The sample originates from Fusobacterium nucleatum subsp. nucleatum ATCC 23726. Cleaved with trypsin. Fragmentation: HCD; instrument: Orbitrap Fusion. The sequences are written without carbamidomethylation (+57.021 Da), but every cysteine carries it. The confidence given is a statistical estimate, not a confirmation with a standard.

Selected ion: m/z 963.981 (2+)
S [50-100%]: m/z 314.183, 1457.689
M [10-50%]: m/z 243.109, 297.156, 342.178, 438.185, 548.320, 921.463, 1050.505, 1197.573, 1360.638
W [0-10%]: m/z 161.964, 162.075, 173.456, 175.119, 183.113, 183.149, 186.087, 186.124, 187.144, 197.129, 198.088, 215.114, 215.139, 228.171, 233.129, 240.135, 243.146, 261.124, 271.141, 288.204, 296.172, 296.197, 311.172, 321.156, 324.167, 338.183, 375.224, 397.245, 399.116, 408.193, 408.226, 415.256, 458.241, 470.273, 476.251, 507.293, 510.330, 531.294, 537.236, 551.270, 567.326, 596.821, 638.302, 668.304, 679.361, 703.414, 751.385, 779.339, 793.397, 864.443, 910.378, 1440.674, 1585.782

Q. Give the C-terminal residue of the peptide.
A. Arginine (R).

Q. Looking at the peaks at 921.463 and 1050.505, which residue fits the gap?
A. Gap of 129.042 observed, consistent with residue mass 129.043 for glutamate (E).

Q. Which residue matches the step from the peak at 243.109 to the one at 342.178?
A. The spacing comes out at 99.069. That corresponds to valine (V), residue mass 99.068.

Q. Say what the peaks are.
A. 1457.69 = y12, 314.18 = a5, 243.11 = b4, 921.46 = y8, 1197.57 = y10, 342.18 = b5, 548.32 = y4, 1050.51 = y9, 1360.64 = y11, 175.12 = y1, 271.14 = GGGV internal, 215.11 = a4, 1585.78 = y13, 261.12 = PY internal, 531.29 = y4-NH3, 233.13 = PY-CO internal, 321.16 = y2-NH3, 793.40 = y13^2+, 408.19 = PYF internal, 679.36 = y5, 228.17 = VK internal, 1440.67 = y12-NH3, 864.44 = y7, 338.18 = y2, 537.24 = PYFE internal, 324.17 = b5-H2O, 186.09 = b3, 567.33 = b7, 470.27 = b6

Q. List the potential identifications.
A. AGGGVKPYFEGGQMPIYR
Conf.: 0.99

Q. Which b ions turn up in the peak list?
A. b3, b4, b5, b6 and b7.

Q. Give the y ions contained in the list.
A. y1, y2, y4, y5, y7, y8, y9, y10, y11, y12 and y13.